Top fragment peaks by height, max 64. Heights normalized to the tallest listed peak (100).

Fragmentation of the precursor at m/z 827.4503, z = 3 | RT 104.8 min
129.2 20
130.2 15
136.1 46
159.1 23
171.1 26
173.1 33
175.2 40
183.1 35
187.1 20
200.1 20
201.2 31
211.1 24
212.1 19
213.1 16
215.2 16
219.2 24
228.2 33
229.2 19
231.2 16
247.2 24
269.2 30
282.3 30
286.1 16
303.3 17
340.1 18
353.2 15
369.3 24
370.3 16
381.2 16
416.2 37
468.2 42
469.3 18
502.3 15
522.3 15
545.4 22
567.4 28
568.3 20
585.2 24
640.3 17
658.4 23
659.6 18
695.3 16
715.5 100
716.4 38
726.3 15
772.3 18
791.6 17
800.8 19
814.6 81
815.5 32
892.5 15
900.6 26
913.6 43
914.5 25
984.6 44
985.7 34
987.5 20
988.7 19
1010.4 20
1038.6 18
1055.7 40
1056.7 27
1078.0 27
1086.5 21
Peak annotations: 175.2 = y1+ +R; 303.3 = y3+ +GA; 416.2 = y4+ +L; 545.4 = y5+ +E; 658.4 = y6+ +L; 715.5 = y7+ +G; 814.6 = y8+ +V; 913.6 = y9+ +V; 984.6 = y10+ +A; 1055.7 = y11+ +A; 187.1 = b2+ +VS; 468.2 = b5+ +PLA; 567.4 = b6+ +V; 695.3 = b7+ +Q; 1086.5 = b10+ +MIM[Oxidation]; 228.2 = y2-H2O+; 1038.6 = y11-NH3+; 159.1 = a2+; 369.3 = a4+; 716.4 = y7+ 13C; 815.5 = y8+ 13C; 914.5 = y9+ 13C; 985.7 = y10+ 13C; 1056.7 = y11+ 13C
Top candidate: VSPLAVQMIM[Oxidation]PNGAAAVVGLELGAR [50%] / VSPLAVQM[Oxidation]IMPNGAAAVVGLELGAR [45%]

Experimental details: The sample analysed here came from Mycolicibacterium smegmatis. Experimental condition: material: whole cells; medium: Middlebrook 7H9; time: mid-exponential phase (OD600 0.8); genotype: wild type. The proteins had been digested by trypsin. The instrument was Orbitrap Fusion. Fragment masses are of low resolution, good to about 0.5 m/z.